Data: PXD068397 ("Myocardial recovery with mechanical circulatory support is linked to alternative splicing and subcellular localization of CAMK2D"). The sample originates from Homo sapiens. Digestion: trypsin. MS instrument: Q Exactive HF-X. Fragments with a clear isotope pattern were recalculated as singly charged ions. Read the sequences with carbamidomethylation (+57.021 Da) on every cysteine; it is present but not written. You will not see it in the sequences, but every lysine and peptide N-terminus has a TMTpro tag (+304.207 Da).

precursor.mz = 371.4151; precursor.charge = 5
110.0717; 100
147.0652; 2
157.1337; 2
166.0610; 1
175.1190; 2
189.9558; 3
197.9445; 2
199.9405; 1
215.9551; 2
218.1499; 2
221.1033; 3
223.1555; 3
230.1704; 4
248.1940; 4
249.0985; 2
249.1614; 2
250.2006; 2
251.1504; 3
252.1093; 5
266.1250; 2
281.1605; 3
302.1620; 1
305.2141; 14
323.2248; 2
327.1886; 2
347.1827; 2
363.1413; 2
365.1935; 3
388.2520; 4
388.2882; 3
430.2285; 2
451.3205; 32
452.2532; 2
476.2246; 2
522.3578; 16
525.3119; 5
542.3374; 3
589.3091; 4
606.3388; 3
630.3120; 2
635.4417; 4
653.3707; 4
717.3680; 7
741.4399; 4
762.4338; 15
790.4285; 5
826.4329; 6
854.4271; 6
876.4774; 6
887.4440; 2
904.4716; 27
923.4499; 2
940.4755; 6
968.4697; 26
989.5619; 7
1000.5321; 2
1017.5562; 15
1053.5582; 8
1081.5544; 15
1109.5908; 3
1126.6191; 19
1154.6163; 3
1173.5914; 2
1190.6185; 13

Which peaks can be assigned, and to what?
451.3205 is y(1); 522.3578 is y(2); 635.4417 is y(3); 452.2532 is b(1); 589.3091 is b(2); 717.3680 is b(3); 854.4271 is b(4); 968.4697 is b(5); 1081.5544 is b(6); 525.3119 is b(2)-CH4SO; 653.3707 is b(3)-CH4SO; 790.4285 is b(4)-CH4SO; 904.4716 is b(5)-CH4SO; 476.2246 is b(5)-NH3^2; 1017.5562 is b(6)-CH4SO; 1154.6163 is b(7)-CH4SO; 826.4329 is a(4); 940.4755 is a(5); 1053.5582 is a(6); 223.1555 is int IH-CO; 251.1504 is int IH; 252.1093 is int HN; 266.1250 is int HQ; 365.1935 is int HNI; 110.0717 is immonium H; 305.2141 is tag ion

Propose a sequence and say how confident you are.
M[Oxidation]HQHNIHLAK
P(correct): 0.99

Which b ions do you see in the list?
b1, b2, b3, b4, b5 and b6.

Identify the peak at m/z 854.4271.
m/z 854.4271 represents b(4), namely the first 4 residues (MHQH), charge 1+.

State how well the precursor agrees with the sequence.
The error is +0.2 ppm, given a calculated m/z of 371.4150.

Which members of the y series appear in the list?
y1, y2 and y3.